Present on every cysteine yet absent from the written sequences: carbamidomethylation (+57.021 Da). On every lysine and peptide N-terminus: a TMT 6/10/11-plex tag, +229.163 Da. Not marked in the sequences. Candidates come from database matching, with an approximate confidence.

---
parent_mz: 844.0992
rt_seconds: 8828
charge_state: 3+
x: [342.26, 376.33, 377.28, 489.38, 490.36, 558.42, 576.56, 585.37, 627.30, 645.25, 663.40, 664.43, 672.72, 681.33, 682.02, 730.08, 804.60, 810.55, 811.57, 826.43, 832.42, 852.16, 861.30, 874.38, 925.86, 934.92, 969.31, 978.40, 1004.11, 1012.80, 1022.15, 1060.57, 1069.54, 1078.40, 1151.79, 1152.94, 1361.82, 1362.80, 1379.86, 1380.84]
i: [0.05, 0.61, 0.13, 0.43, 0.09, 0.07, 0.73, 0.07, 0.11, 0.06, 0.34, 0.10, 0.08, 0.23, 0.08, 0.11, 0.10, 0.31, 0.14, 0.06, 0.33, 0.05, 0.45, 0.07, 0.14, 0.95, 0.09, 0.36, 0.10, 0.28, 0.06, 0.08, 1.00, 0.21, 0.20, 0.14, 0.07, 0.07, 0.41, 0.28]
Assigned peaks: 376.33: y1, 377.28: y1 M+1, 489.38: y2, 490.36: y2 M+1, 558.42: y3-H2O, 576.56: y3, 585.37: b3, 627.30: y9^2+, 663.40: y4, 664.43: y4 M+1, 681.33: b10-H2O^2+, 730.08: b11-H2O^2+, 804.60: b12^2+, 810.55: y5, 811.57: y5 M+1, 852.16: b13-H2O^2+, 861.30: b13^2+, 874.38: b5, 934.92: b14^2+, 969.31: b15-H2O^2+, 978.40: b15^2+, 1012.80: b16-H2O^2+, 1078.40: b17^2+, 1151.79: y8, 1152.94: y8 M+1, 1361.82: b10-H2O, 1379.86: b10, 1380.84: b10 M+1
Best match: LLECESDDSTPMLFSSLK (99%)
PTMs: only the fixed ones | Formula: C104[13C]8H182N22[15N]2O37S2 | Precursor error: +0.4 ppm | Intensity explained: 77% | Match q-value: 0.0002

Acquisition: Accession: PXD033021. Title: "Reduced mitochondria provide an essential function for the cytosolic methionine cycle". Source organism: Paratrimastix pyriformis. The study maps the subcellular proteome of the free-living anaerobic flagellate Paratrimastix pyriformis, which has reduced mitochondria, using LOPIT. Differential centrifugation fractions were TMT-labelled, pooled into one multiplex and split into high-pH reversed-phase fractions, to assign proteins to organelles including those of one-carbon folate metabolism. Digestion: trypsin. Acquisition details: instrument Orbitrap Fusion, fragmentation CID. Fragment tolerance: 0.5 m/z.